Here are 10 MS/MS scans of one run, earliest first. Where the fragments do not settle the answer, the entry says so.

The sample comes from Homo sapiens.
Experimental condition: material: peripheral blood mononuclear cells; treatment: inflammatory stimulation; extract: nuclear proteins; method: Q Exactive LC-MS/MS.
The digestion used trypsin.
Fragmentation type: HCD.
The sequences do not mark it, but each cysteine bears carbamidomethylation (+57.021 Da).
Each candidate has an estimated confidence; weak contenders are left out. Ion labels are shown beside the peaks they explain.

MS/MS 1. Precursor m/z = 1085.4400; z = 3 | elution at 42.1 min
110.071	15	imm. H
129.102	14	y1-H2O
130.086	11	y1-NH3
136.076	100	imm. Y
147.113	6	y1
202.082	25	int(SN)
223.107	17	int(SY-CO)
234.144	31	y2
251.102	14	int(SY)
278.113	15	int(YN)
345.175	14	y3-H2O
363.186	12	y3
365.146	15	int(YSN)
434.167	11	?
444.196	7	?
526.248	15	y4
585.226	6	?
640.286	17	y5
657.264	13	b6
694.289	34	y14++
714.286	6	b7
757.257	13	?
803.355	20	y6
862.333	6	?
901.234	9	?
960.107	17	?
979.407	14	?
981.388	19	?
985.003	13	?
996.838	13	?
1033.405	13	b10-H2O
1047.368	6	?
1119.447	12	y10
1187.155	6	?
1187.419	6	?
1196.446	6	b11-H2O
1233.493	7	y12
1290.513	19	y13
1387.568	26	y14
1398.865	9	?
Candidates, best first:
1. GYNHGQGSYSYSNSYNSPGGGGGSDYNYESK via the M+1 peak 0.90
Explained intensity: 76% | Bonds covered: 12 of 30

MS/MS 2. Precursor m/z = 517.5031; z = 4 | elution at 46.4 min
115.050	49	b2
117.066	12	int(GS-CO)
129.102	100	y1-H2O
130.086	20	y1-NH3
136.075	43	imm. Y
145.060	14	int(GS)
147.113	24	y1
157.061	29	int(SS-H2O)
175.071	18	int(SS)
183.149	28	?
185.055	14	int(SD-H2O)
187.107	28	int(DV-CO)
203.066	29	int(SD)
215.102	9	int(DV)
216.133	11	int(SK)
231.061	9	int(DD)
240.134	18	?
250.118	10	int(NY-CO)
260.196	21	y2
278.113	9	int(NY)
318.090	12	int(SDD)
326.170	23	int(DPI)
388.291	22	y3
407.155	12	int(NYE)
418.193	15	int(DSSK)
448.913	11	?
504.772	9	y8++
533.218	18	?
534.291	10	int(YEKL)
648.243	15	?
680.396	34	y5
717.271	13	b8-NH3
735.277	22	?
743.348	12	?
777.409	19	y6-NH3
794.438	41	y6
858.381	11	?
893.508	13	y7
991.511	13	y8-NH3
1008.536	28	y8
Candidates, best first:
1. GGSDDSSKDPIDVNYEKLK 0.90
Precursor mass error: +1.4 ppm | Explained intensity: 84% | Bonds covered: 8 of 18

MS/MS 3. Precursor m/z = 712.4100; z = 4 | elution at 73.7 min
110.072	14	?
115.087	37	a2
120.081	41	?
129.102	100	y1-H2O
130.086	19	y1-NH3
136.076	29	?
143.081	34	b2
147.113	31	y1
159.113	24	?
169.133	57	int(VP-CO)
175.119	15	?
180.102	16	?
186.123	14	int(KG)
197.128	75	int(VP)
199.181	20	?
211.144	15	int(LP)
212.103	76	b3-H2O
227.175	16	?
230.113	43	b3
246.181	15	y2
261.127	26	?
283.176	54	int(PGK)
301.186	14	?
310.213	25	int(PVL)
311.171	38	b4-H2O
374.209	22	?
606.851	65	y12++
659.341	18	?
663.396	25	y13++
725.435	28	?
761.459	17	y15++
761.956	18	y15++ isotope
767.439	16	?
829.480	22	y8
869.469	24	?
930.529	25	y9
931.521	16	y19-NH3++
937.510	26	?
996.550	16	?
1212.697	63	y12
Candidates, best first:
1. AASVPVKGSLGQGTAPVLPGKTGPTVTQVK via the M+1 peak 0.90
Explained intensity: 71% | Bonds covered: 9 of 29

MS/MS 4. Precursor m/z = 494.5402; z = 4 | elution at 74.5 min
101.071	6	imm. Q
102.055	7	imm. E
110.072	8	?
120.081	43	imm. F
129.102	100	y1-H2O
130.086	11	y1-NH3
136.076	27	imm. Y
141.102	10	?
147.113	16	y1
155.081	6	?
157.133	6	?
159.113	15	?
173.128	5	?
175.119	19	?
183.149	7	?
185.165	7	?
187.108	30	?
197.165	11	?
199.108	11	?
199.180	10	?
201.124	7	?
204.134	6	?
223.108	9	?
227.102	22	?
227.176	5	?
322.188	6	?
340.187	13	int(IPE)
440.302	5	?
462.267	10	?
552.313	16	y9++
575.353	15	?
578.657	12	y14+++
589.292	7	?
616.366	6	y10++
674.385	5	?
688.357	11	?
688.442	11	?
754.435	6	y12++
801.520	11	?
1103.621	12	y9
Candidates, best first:
1. KIPELYKPIFRVESQK 0.90
Precursor mass error: +0.7 ppm | Explained intensity: 50% | Bonds covered: 5 of 15

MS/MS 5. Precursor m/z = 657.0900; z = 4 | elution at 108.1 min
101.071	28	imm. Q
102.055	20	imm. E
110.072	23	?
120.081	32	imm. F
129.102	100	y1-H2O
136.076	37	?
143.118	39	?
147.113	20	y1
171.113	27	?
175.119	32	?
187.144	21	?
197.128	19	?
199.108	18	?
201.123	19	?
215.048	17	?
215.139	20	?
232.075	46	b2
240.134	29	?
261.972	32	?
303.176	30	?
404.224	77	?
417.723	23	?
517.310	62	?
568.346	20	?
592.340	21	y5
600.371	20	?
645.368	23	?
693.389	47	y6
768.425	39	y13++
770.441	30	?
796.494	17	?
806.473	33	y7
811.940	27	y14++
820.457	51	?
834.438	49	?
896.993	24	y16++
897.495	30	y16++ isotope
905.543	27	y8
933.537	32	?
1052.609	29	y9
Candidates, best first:
1. ACVCQTLGISPEEKFVITTTSRK 0.90
Precursor mass error: +0.3 ppm | Explained intensity: 41% | Bonds covered: 10 of 22

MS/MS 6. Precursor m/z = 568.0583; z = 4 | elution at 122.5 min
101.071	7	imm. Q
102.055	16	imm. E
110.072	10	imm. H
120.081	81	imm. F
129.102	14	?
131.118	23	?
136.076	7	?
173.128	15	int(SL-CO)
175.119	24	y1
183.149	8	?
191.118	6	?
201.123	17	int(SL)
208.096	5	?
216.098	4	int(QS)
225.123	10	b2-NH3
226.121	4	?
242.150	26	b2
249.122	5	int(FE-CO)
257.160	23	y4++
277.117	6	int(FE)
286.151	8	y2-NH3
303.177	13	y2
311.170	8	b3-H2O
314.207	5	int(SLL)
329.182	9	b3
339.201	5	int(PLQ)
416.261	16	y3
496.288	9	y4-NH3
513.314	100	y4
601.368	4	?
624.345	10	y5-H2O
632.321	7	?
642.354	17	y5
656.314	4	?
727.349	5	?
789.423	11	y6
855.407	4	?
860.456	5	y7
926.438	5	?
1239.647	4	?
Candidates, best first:
1. LQSLLAQHKDFGAAFEPLQR 0.90
Precursor mass error: +1.1 ppm | Explained intensity: 82% | Bonds covered: 9 of 19

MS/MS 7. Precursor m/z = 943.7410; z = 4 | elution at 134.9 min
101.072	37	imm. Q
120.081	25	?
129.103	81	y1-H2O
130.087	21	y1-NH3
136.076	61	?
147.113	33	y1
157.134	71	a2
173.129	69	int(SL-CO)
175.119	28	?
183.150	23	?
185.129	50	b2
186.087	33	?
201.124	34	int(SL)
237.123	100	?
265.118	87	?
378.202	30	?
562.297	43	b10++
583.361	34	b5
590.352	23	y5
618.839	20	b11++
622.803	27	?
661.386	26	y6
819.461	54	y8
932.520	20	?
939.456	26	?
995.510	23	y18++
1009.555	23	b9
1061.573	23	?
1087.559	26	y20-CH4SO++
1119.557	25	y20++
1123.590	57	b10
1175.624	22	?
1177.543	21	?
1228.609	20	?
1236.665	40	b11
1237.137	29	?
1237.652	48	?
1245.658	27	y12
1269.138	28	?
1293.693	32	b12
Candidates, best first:
1. ALIERPSQNNIGIQTM(+15.99)ECSLRVPETVSAATQTIK 0.90
Precursor mass error: +1.4 ppm | Explained intensity: 57% | Bonds covered: 13 of 33

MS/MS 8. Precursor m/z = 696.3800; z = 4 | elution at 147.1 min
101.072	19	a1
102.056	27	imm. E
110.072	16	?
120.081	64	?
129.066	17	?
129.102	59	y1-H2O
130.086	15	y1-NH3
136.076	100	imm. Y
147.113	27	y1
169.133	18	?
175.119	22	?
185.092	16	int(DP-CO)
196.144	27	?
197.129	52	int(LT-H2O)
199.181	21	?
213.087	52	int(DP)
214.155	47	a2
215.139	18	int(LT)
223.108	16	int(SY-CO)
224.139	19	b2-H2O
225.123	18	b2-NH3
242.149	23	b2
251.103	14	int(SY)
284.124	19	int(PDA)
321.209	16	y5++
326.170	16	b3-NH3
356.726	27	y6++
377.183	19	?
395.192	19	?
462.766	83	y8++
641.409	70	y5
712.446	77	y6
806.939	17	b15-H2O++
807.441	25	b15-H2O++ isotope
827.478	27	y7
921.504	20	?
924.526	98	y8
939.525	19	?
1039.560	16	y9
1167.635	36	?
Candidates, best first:
1. QLTSYVGSVRPLVTELDPDAPIRQK 0.90
Precursor mass error: -4.2 ppm | Explained intensity: 77% | Bonds covered: 7 of 24

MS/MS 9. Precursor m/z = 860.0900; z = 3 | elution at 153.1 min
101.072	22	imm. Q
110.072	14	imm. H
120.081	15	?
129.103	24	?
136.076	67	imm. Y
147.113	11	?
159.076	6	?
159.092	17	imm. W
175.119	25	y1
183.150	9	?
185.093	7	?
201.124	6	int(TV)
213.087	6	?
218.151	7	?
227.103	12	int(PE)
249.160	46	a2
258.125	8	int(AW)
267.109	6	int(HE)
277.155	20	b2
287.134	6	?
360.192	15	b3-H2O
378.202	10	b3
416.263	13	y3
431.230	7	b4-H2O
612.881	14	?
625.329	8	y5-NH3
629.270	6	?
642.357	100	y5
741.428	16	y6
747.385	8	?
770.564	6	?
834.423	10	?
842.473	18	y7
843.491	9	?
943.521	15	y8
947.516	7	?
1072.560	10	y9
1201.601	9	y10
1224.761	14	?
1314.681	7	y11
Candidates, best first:
1. LYTAWAYQHELEETTVPEIQR via the M+1 peak 0.70
2. LYTAWAYQ(+0.98)HELEETTVPEIQR 0.20
Deamidation and a 13C precursor both add about 1 Da.

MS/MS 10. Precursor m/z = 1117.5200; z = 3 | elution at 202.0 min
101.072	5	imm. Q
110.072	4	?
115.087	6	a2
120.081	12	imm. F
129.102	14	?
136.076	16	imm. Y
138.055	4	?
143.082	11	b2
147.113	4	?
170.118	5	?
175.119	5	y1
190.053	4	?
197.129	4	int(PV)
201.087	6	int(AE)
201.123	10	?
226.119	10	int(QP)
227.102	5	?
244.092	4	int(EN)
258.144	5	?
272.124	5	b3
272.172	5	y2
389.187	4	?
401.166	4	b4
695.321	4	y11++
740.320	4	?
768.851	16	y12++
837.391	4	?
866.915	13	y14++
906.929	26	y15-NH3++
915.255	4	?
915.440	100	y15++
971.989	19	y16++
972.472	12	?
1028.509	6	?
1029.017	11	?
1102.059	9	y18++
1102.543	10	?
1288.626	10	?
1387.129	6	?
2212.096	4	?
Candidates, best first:
1. AAEELDM(+15.99)ENEFLLPPVFGEEYEEQPRPR 0.90
Precursor mass error: -2.0 ppm | Explained intensity: 68% | Bonds covered: 11 of 27